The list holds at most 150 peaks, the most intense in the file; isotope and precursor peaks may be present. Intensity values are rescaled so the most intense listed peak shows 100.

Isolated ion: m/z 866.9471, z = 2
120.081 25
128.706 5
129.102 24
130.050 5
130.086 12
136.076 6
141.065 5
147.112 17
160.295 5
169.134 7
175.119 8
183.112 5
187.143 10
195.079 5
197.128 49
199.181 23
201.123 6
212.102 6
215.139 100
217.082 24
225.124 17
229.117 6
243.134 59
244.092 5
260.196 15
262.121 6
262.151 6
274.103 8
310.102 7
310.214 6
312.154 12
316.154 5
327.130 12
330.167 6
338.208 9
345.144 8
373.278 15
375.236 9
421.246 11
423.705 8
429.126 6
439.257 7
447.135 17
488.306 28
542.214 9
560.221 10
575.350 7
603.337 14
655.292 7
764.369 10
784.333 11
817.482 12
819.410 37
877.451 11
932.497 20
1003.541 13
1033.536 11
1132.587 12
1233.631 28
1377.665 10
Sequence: ELLTDQTISEDDILK
Probability: 99%
Theoretical neutral mass: 1731.8778 Da | Mass error: +1.1 ppm | Share of listed intensity explained: 56% | Backbone bonds with an ion: 10 of 14 | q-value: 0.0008 | From protein: HAD hydrolase, IA, variant 1 family protein (BG04_5388, A0A0B6AK73) | Precursor neutral mass: 1731.880 Da | Residues whose order the peaks leave open: E1-L2, T4-Q6, S9-E10
Fragment ions: a2 215.139; b2 243.134; y7 819.410; y4 488.306; int TD 217.082; y1-H2O 129.102; y8 932.497; int SEDD 447.135; b2-H2O 225.124; y1 147.112; y2 260.196; y3 373.278; y5 603.337; y1-NH3 130.086; int LTD-H2O 312.154; y9 1033.536; y12 1377.665; b3-H2O 338.208; b4-H2O 439.257; int DI 229.117; int LTD 330.167; int IS 201.123; int IS-H2O 183.112; int DQ 244.092

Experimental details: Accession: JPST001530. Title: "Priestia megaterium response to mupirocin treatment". Species sampled: Priestia megaterium NBRC 15308 = ATCC 14581. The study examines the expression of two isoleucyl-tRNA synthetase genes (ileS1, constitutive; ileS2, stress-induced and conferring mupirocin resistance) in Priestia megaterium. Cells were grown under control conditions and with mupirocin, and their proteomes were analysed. Digest: trypsin. MS/MS acquired on Q Exactive.